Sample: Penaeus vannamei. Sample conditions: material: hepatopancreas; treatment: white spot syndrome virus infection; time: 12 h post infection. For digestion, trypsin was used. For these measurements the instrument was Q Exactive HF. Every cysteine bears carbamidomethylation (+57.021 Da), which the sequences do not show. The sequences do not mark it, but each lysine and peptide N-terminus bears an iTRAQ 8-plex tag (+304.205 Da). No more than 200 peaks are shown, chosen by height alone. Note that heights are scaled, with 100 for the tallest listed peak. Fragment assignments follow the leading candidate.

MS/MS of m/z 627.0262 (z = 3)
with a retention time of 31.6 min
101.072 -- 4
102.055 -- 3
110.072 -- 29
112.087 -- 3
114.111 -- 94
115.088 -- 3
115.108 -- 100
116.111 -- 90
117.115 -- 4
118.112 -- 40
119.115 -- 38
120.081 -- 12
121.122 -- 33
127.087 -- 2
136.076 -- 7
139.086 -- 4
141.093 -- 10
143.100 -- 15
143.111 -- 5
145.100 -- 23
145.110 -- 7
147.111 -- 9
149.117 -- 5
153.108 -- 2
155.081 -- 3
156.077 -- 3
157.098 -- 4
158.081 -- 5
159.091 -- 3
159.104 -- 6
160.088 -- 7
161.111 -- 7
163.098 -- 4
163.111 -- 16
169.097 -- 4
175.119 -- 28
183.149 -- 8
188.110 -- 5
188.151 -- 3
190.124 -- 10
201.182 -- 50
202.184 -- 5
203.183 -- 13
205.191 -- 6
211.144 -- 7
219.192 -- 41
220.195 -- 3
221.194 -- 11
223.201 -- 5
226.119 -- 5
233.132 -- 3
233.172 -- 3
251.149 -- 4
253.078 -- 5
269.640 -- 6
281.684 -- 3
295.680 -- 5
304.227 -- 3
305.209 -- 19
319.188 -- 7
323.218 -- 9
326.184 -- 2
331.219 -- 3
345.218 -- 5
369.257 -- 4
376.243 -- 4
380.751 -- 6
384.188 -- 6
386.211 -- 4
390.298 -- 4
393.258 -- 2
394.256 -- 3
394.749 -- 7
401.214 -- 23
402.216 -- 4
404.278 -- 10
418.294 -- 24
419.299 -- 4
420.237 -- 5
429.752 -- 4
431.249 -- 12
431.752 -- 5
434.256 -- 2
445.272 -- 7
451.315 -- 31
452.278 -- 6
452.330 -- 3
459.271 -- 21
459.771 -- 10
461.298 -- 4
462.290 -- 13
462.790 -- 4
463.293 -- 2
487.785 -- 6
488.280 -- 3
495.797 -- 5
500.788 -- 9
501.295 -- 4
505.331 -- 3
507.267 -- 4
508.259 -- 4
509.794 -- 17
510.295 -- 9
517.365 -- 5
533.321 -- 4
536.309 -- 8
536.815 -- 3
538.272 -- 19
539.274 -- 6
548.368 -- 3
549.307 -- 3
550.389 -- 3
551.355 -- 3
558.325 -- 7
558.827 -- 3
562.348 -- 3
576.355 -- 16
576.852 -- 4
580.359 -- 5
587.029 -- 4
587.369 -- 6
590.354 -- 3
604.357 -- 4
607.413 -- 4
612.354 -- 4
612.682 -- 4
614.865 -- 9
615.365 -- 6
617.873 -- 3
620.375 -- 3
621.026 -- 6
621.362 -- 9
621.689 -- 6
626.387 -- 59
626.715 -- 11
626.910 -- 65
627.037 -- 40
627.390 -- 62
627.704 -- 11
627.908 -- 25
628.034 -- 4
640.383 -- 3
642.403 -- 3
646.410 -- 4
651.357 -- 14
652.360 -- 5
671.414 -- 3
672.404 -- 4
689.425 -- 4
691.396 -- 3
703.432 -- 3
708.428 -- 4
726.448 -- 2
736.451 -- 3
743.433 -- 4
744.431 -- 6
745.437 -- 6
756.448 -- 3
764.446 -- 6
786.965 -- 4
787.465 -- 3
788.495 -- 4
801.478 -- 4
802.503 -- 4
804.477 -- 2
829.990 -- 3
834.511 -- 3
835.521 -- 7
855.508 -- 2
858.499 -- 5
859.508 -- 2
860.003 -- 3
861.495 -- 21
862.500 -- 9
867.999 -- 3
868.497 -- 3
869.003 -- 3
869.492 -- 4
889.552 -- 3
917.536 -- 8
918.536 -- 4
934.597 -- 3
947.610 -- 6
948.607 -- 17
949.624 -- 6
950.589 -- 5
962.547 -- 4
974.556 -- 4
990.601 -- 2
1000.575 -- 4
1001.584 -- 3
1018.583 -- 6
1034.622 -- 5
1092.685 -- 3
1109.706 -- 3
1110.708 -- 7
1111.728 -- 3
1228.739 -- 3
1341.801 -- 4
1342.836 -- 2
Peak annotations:
102.06 imm. E
110.07 imm. H
112.09 imm. R-NH3
114.11 reporter
115.11 reporter
116.11 reporter
117.12 reporter
118.11 reporter
119.12 reporter
121.12 reporter
175.12 y1+
269.64 y4++
295.68 b2++
326.18 y5++
345.22 b3++
384.19 y3-NH3+
394.75 b4++
401.21 y3+
402.22 y3+ 13C
431.25 y7++
431.75 y7++ 13C
459.27 b5++
459.77 b5++ 13C
500.79 b6-H2O++
509.79 b6++
510.30 b6++ 13C
538.27 y4+
539.27 y4+ 13C
558.33 b7++
558.83 b7++ 13C
590.35 b2+
614.87 b8++
615.37 b8++ 13C
621.03 p-H2O+++
621.36 p-H2O+++ 13C
651.36 y5+
652.36 y5+ 13C
672.40 b3-NH3+
689.43 b3+
764.45 y6+
788.50 b4+
861.50 y7+
862.50 y7+ 13C
917.54 b5+
918.54 b5+ 13C
962.55 y8+
1000.58 b6-H2O+
1001.58 b6-H2O+ 13C
1018.58 b6+
1341.80 b9+
Candidate sequences:
1. REVVETPLLHPER (0.99)
Modifications: only the fixed ones; Formula: C76[13C]7H139N24[15N]O24; Monoisotopic mass: 1878.0630 Da; Intensity explained: 41%; Bond coverage: 10 of 12; Neutral mass: 1878.057 Da; Residues whose order the peaks leave open: R1-E2, P11-E12